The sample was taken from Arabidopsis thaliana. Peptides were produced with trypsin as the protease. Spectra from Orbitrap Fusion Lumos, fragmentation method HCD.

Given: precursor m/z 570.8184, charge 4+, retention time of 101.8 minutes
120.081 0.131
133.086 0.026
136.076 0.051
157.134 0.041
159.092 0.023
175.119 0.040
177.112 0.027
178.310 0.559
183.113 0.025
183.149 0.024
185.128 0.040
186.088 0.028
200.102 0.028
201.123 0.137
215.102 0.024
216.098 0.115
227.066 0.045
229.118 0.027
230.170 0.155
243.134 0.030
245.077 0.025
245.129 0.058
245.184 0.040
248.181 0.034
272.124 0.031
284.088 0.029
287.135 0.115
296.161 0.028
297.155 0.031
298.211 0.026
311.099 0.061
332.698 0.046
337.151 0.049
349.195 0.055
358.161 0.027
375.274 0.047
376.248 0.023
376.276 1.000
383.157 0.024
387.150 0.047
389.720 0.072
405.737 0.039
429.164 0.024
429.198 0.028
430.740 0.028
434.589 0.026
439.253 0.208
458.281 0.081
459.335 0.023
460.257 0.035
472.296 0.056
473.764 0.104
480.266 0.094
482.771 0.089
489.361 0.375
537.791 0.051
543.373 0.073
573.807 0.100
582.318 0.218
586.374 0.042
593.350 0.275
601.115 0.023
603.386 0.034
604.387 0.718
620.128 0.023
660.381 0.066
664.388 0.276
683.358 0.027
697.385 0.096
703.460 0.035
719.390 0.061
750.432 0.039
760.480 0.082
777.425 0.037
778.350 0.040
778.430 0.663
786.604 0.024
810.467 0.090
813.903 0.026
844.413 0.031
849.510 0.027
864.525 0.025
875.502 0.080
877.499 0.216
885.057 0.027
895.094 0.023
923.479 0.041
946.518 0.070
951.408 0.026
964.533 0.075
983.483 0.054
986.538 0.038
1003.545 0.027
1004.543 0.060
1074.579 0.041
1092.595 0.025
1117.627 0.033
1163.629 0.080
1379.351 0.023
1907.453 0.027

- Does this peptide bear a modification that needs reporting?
  Yes. Modification entry: a TMT 6/10/11-plex tag on the N-terminus and a TMT 6/10/11-plex tag on K17.

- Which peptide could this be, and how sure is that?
  [+229.1629]-SYLANVSQAIEDGVDIK[+229.1629]
Confidence: 99%

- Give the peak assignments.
  m/z 376.276: y1
m/z 604.387: y3
m/z 778.430: b5
m/z 489.361: y2
m/z 664.388: b4
m/z 593.350: b3
m/z 877.499: b6
m/z 230.170: whole tag
m/z 201.123: int DI-CO
m/z 287.135: int SQA
m/z 216.098: int SQ
m/z 480.266: b2
m/z 760.480: y5
m/z 1163.629: b9
m/z 875.502: y6
m/z 964.533: b7
m/z 946.518: b7-H2O
m/z 1004.543: y7
m/z 136.076: Imm-Y
m/z 387.150: int DGVD
m/z 227.066: int ED-H2O
m/z 586.374: y3-H2O
m/z 1074.579: b8-H2O
m/z 157.134: int LA-CO
m/z 245.184: y2++
m/z 185.128: int LA
m/z 750.432: a5
m/z 986.538: y7-H2O
m/z 703.460: y4
m/z 1117.627: y8
m/z 272.124: int DGV
m/z 243.134: int IE
m/z 429.198: int AIED
m/z 186.088: int AN
m/z 200.102: int QA
m/z 358.161: int IED
m/z 849.510: a6
m/z 229.118: int DI
m/z 1092.595: b8
m/z 245.077: int ED
m/z 215.102: int VD

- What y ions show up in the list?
  y1, y2, y3, y4, y5, y6, y7 and y8.

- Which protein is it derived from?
  Beta-glucosidase 42 (BGLU42, Q9FIW4), residues 416 to 432; number of other genes with the same peptide: 3.